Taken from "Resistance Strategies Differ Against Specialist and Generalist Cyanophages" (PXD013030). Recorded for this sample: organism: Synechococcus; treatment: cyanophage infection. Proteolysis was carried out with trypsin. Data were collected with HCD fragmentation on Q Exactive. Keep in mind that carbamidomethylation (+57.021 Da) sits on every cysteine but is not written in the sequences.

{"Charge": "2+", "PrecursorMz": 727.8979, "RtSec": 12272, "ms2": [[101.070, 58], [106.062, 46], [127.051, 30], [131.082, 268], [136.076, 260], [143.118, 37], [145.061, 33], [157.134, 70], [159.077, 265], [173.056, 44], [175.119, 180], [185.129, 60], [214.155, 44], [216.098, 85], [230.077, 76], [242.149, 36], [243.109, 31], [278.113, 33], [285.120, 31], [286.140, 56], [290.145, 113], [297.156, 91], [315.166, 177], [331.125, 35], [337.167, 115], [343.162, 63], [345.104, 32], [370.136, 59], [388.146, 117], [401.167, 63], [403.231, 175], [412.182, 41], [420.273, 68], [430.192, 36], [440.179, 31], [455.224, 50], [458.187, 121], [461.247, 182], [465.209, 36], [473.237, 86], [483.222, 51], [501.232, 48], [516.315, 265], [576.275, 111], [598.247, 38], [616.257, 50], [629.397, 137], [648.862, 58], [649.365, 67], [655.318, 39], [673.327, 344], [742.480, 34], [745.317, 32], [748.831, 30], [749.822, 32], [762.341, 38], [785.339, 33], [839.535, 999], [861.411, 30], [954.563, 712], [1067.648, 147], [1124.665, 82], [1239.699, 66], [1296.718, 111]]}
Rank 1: SAGN[Deamidated]GIDPLLLIDR
Confidence in the match: almost certain
Competing matches: none
PTMs: deamidation on N4; Chemical formula: C63H107N17O22; Calculated monoisotopic mass: 1453.7777 Da; Precursor error: +2.5 ppm; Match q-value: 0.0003
Ion assignments: 175.119 [y1] | 290.145 [y2] | 403.231 [y3] | 516.315 [y4] | 629.397 [y5] | 742.480 [y6] | 839.535 [y7] | 420.273 [y7++] | 954.563 [y8] | 1067.648 [y9] | 1124.665 [y10] | 1239.699 [y11] | 1296.718 [y12] | 648.862 [y12++] | 159.077 [b2] | 216.098 [b3] | 331.125 [b4] | 388.146 [b5] | 501.232 [b6] | 616.257 [b7] | 370.136 [b5-H2O] | 483.222 [b6-H2O] | 598.247 [b7-H2O] | 131.082 [a2] | 473.237 [a6] | 145.061 [int(GN[Deamidated]-CO)] | 173.056 [int(GN[Deamidated])] | 230.077 [int(GN[Deamidated]G)] | 286.140 [int(N[Deamidated]GI)] | 343.162 [int(GN[Deamidated]GI)] | 401.167 [int(N[Deamidated]GID)] | 649.365 [y12++ iso1]